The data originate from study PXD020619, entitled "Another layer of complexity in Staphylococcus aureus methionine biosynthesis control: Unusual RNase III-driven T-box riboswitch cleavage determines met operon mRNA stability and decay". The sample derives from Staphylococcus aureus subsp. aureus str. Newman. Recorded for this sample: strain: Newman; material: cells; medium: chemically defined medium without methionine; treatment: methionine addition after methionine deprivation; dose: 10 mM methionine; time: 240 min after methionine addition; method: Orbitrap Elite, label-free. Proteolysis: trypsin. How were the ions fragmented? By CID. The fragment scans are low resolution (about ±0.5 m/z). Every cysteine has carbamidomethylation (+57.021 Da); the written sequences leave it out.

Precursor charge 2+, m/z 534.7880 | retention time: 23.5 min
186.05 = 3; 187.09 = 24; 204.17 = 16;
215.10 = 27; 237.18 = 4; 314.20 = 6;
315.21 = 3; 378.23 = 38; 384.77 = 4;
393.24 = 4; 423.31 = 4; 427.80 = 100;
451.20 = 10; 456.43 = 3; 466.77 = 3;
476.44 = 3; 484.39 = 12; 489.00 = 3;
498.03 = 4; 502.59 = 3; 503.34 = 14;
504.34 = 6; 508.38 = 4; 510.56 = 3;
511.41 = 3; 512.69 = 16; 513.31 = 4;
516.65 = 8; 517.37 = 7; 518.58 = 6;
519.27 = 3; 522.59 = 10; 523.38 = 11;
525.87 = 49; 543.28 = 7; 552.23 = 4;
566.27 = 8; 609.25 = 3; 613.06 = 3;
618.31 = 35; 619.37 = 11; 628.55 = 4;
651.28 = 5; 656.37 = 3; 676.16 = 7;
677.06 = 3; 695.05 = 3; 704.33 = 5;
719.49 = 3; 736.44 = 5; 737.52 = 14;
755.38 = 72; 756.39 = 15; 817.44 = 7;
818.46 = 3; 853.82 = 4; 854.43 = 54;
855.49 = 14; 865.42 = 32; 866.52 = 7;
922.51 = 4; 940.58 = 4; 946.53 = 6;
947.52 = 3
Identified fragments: y2 +GK (204.17), y5 +GLE (503.34), y6 +D (618.31), y7 +H (755.38), y7(2+) (378.23), y8 +V (854.43), y8(2+) (427.80), y9(2+) +L (484.39), b2 +TL (215.10), b3 +V (314.20), b4 +H (451.20), b5 +D (566.27), b7 +GL (736.44), b8 +E (865.42), b9 +G (922.51), a4 (423.31), a2 or y2-17 (187.09), precursor-18(2+) (525.87), y5 13C (504.34), y6 13C (619.37), y7 13C (756.39), y8 13C (855.49), b8 13C (866.52)
Rank 1: TLVHDGLEGK (very strong, 99%)
Modified residues: none | Elemental formula: C46H77N13O16 | Precursor error: +0.3 ppm | Explained intensity: 74% | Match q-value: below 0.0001 | Organism: Staphylococcus aureus | Neutral mass: 1067.561 Da | Order not shown by the fragments: G6-L7